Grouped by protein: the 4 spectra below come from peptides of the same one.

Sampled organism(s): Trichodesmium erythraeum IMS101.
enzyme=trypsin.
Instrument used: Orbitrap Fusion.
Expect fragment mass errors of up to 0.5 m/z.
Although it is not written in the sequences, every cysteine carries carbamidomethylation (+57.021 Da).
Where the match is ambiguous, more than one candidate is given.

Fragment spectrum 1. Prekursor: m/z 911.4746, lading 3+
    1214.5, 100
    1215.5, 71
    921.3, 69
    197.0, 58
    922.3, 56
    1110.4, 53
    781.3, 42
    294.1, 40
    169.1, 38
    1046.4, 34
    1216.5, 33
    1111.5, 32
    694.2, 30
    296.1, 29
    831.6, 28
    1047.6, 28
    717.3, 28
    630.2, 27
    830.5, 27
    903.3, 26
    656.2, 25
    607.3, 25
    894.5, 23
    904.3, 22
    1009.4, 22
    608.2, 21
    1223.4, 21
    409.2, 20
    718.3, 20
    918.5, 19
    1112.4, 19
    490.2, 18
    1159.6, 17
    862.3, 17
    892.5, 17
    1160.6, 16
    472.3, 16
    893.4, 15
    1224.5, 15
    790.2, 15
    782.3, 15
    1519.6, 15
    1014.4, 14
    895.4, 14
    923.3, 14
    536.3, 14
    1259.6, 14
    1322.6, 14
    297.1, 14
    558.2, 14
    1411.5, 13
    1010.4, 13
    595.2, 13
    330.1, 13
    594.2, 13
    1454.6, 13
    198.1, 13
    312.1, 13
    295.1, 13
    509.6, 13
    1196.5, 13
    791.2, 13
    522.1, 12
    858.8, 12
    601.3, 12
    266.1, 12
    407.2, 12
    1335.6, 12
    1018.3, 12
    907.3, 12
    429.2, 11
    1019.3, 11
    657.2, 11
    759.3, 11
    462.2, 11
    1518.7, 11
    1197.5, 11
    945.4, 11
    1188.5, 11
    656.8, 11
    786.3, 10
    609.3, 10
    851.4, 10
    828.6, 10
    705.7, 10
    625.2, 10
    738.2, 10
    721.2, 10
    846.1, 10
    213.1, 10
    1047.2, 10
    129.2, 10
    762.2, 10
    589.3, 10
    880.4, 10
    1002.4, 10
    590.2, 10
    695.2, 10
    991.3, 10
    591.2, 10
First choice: KYGDEQSLPPVPVVITDLSSAEM(ox)IK (very high)
Matched peaks: 407.2 is y3, 536.3 is y4, 558.2 is b10^2, 607.3 is y5, 656.2 is b12^2, 694.2 is y6, 695.2 is y6 13C, 721.2 is b6, 781.3 is y7, 782.3 is y7 13C, 790.2 is b7-H2O, 862.3 is b16^2, 894.5 is y8, 895.4 is y8 13C, 903.3 is b8-H2O, 921.3 is b8, 1009.4 is y9, 1010.4 is y9 13C, 1018.3 is b9, 1110.4 is y10, 1111.5 is y10 13C, 1196.5 is b11-H2O, 1214.5 is b11, 1215.5 is b11 13C, 1223.4 is y11, 1224.5 is y11 13C, 1322.6 is y12, 1518.7 is y14

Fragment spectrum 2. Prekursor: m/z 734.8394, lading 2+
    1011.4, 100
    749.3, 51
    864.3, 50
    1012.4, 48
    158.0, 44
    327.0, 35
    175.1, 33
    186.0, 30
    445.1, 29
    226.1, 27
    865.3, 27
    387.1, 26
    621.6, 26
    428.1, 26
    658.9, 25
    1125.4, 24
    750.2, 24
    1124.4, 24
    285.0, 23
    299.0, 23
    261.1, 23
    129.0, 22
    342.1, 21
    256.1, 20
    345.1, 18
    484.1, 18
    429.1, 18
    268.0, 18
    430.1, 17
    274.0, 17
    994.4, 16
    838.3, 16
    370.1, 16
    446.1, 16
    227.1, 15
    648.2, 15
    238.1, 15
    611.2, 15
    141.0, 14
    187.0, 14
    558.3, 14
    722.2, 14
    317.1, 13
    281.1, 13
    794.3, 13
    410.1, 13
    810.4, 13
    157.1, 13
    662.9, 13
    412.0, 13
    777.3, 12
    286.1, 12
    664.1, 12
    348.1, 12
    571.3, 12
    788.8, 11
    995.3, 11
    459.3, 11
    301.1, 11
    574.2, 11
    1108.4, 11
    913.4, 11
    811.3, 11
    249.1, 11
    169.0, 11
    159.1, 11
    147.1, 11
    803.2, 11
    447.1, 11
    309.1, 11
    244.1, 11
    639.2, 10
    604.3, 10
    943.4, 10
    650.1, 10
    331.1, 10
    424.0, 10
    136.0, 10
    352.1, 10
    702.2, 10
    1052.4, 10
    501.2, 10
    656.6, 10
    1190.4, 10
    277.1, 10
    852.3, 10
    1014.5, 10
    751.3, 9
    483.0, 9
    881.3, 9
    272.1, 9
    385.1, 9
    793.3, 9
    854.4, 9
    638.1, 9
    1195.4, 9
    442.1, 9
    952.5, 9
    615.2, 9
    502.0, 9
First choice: EGSAIFDTFNPDR (very high)
Matched peaks: 157.1 is y1-H2O, 158.0 is y1-NH3, 169.0 is b2-H2O, 175.1 is y1, 187.0 is b2, 256.1 is b3-H2O, 274.0 is b3, 327.0 is b4-H2O, 345.1 is b4, 370.1 is y3-NH3, 387.1 is y3, 484.1 is y4-NH3, 501.2 is y4, 648.2 is y5, 749.3 is y6, 750.2 is y6 13C, 864.3 is y7, 865.3 is y7 13C, 994.4 is y8-NH3, 995.3 is y8-NH3 13C, 1011.4 is y8, 1012.4 is y8 13C, 1124.4 is y9, 1195.4 is y10

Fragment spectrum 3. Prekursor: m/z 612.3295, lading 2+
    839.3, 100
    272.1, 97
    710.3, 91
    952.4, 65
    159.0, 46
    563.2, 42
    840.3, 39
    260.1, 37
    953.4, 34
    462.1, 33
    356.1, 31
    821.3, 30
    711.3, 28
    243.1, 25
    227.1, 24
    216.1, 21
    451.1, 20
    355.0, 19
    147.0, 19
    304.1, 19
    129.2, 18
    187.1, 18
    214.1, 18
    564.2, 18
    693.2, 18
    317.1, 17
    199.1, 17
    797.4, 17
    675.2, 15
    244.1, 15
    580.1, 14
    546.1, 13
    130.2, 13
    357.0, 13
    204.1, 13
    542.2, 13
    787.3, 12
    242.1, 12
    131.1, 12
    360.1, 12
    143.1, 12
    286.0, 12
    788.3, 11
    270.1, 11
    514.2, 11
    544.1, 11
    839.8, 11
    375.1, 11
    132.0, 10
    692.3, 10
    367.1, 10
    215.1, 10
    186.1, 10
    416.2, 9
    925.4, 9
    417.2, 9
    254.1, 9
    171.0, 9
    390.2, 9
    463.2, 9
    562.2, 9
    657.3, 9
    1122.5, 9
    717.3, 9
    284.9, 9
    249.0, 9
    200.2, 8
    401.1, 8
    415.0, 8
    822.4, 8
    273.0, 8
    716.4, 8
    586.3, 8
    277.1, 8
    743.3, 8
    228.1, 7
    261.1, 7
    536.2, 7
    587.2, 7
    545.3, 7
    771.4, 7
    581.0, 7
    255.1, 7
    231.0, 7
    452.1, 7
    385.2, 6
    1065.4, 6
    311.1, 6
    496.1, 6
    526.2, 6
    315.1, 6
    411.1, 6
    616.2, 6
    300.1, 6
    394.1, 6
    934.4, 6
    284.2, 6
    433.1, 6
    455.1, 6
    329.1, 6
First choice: TGLLEFTSDLK (very high)
Matched peaks: 147.0 is y1, 159.0 is b2, 242.1 is y2-H2O, 243.1 is y2-NH3, 254.1 is b3-H2O, 260.1 is y2, 272.1 is b3, 356.1 is y6^2, 367.1 is b4-H2O, 375.1 is y3, 385.2 is b4, 411.1 is y7-H2O^2, 462.1 is y4, 463.2 is y4 13C, 496.1 is b5-H2O, 514.2 is b5, 563.2 is y5, 564.2 is y5 13C, 692.3 is y6-H2O, 710.3 is y6, 711.3 is y6 13C, 839.3 is y7, 934.4 is y8-H2O, 952.4 is y8, 953.4 is y8 13C, 1065.4 is y9, 1122.5 is y10

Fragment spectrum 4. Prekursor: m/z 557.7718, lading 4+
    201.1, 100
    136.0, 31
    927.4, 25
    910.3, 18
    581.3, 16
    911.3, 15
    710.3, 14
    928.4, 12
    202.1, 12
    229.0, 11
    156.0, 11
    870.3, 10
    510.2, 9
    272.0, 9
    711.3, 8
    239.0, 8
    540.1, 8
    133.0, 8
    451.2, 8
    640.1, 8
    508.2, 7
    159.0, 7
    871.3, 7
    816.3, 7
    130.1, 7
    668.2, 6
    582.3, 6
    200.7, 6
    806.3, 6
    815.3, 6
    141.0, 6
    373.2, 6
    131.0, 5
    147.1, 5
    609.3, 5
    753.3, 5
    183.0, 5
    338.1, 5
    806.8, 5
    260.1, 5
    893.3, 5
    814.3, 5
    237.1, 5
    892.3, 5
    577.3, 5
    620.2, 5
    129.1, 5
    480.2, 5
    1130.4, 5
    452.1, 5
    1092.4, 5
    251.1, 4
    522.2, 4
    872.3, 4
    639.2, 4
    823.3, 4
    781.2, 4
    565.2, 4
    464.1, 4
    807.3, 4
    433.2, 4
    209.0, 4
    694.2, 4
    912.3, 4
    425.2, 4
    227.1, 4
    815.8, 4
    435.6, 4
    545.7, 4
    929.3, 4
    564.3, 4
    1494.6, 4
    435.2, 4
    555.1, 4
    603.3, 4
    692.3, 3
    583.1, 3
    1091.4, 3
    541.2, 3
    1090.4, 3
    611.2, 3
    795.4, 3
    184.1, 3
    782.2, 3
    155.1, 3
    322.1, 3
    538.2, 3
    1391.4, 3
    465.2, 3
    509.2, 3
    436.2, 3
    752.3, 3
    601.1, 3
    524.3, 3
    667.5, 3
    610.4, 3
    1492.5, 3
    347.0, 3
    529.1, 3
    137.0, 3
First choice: DISALVHTADDYGCEAHLLK (very high)
Matched peaks: 136.0 is immonium Y, 147.1 is y1, 201.1 is a2, 229.0 is b2, 260.1 is y2, 373.2 is y3, 510.2 is y4, 564.3 is y5-NH3, 581.3 is y5, 582.3 is y5 13C, 603.3 is y10^2, 692.3 is y6-H2O, 710.3 is y6, 870.3 is y7, 871.3 is y7 13C, 910.3 is y8-NH3, 927.4 is y8, 1090.4 is y9

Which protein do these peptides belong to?
UDP-glucose 6-dehydrogenase (Tery_2477, Q111Y8).

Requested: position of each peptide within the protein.
TGLLEFTSDLK (77-87), EGSAIFDTFNPDR (184-196), KYGDEQSLPPVPVVITDLSSAEMIK (221-245), DISALVHTADDYGCEAHLLK (305-324).

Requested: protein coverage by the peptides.
The peptides include 69 of the 471 residues of the protein (15%).